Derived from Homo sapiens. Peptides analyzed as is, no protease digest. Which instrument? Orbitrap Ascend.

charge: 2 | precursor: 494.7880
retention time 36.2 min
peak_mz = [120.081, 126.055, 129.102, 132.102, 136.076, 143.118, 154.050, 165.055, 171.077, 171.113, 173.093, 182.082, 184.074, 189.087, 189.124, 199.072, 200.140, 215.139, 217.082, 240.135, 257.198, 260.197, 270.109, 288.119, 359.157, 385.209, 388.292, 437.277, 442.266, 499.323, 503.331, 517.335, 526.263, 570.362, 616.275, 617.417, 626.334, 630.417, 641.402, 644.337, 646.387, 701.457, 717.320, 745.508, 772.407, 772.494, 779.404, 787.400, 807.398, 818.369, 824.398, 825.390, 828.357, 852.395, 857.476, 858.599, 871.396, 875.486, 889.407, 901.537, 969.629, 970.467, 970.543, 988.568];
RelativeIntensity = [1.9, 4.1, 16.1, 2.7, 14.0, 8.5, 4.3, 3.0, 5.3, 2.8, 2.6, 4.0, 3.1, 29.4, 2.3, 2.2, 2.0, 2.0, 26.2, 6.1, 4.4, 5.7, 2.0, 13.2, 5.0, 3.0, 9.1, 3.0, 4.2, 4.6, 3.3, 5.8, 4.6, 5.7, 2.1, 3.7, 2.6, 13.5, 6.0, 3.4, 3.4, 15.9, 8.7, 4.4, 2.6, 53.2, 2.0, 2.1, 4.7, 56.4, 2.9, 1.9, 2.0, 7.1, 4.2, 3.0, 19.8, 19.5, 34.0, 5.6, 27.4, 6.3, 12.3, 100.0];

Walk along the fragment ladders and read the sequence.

The uncharged mass of the precursor at m/z 494.7880 (2+) is 987.561 Da.

y series (read from the C-terminus; start 19.018, water plus a proton):
y1 132.102: +113.084 = L/I
y2 260.197: +128.095 = K
y3 388.292: +128.095 = K
y4 517.335: +129.043 = E
y5 630.417: +113.082 = L/I
y6 701.457: +71.040 = A
y7 772.494: +71.037 = A
y8 901.537: +129.043 = E
Intact peptide (MH+) less the final y ion: 87.03 = S

b ladder from the N-terminus, baseline proton = 1.007:
b2 217.082: +216.075 = possibly C + L/I, or D + T, or E + S
b3 288.119: +71.037 = A
b4 359.157: +71.038 = A
b ion 857.476: +498.319 = an open gap
Last b ion to MH+ minus water: 113.08 = L/I

The peptide SEAALEKKL is the match, with a theoretical mass of 987.560 Da. Telling L from I takes more than these masses.

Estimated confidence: 0.99
Explained peaks: parent at 988.568, y7 at 772.494, a2 at 189.087, b2 at 217.082, y6 at 701.457, y5 at 630.417, b3 at 288.119, y3 at 388.292, y4 at 517.335, y2 at 260.197, y8 at 901.537, b4 at 359.157, y4-H2O at 499.323, b8 at 857.476, y8-H2O^2 at 442.266, internal-EAAL at 385.209, y1 at 132.102, b2-H2O at 199.072, b3-H2O at 270.109